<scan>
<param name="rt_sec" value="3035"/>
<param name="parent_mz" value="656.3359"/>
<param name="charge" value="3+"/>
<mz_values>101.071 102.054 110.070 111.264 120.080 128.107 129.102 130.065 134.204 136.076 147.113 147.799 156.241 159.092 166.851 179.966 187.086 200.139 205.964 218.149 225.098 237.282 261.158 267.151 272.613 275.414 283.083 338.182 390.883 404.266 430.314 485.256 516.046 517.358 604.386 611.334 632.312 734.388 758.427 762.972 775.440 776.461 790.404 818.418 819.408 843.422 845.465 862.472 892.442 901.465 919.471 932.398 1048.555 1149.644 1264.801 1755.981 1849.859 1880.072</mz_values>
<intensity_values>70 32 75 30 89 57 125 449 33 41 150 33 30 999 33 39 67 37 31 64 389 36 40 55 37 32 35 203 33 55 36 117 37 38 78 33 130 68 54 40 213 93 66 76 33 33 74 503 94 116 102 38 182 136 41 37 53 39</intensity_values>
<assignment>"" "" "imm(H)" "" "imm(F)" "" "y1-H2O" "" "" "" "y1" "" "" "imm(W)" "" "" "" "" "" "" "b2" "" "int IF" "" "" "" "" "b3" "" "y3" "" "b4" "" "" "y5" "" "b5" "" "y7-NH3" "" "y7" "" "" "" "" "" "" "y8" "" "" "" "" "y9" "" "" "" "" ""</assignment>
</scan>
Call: SHIFFWTWSGNSLTRK, 0.99
Monoisotopic mass: 1965.9850 Da | Mass error: +0.5 ppm | Protein match: Echinoderm microtubule-associated protein-like 4 (EML4, Q9HC35) | Organism: Homo sapiens | Order not fixed by the main ion series: S1-H2, W6-T7, G10-N11, S12-L13, T14-R15

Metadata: The origin of the sample is Homo sapiens. Digestion enzyme: trypsin. Fragmentation mode: HCD.